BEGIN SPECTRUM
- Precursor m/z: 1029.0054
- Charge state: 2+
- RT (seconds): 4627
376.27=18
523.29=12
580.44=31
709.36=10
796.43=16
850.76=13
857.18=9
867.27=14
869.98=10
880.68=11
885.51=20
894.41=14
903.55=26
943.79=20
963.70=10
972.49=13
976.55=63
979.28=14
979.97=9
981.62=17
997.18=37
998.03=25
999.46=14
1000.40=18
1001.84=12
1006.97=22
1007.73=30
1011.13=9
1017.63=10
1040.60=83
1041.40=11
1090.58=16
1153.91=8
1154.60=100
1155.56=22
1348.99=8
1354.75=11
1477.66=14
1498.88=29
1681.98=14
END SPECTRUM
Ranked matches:
  IGVSSDSGSINPM(+15.99)SEGFK(+229.16) 99%
Modified residues: oxidation on M13 and a TMT 6/10/11-plex tag on K18; Molecular formula: C84[13C]4H142N21[15N]O32S; Calculated monoisotopic mass: 2055.9986 Da; Source protein: Nuclear pore complex protein Nup153 (NUP153, P49790)
Matched peaks: {"376.27": "y(1)", "523.29": "y(2)", "580.44": "y(3)", "709.36": "y(4)", "796.43": "y(5)", "885.51": "b(10)-H2O", "894.41": "y(15)^2", "903.55": "b(10)", "943.79": "y(6) or y(16)^2", "963.70": "y(17)-H2O^2", "972.49": "y(17)^2", "999.46": "b(11)-H2O", "1000.40": "b(11)-NH3", "1017.63": "b(11)", "1040.60": "y(7)", "1154.60": "y(8)", "1155.56": "y(8) isotope", "1354.75": "y(10)", "1477.66": "b(15)", "1498.88": "y(12)", "1681.98": "b(17)"}

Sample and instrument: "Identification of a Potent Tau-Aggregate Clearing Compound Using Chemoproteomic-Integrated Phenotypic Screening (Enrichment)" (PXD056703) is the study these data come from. Species of origin: Homo sapiens. The protein sample was treated with trypsin for digestion. Run on Orbitrap Fusion Lumos, fragmented with CID. Expect fragment mass errors of up to 0.5 m/z.